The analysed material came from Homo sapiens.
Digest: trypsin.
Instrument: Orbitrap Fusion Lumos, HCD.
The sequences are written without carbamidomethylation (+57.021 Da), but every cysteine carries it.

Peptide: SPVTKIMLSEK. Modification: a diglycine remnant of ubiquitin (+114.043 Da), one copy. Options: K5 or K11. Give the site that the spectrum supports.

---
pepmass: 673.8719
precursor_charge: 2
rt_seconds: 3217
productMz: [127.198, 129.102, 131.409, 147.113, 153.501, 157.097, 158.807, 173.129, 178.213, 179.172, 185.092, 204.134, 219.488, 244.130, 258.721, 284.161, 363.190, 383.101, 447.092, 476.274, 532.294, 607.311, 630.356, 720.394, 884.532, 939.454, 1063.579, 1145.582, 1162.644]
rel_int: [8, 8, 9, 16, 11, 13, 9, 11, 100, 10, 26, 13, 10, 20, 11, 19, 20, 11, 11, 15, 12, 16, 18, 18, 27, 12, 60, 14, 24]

It is on K5, making the peptide SPVTK[+114.0429]IMLSEK. The ions y1+ at 147.113, y3+ at 363.190 and y6+ at 720.394 fit K5 and not K11.

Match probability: 99%
Ion assignments: 129.102 is y1-H2O+; 147.113 is y1+; 157.097 is a2+; 185.092 is b2+; 284.161 is b3+; 363.190 is y3+; 476.274 is y4+; 532.294 is y8++; 607.311 is y5+; 630.356 is y10++; 720.394 is y6+; 1063.579 is y8+; 1162.644 is y9+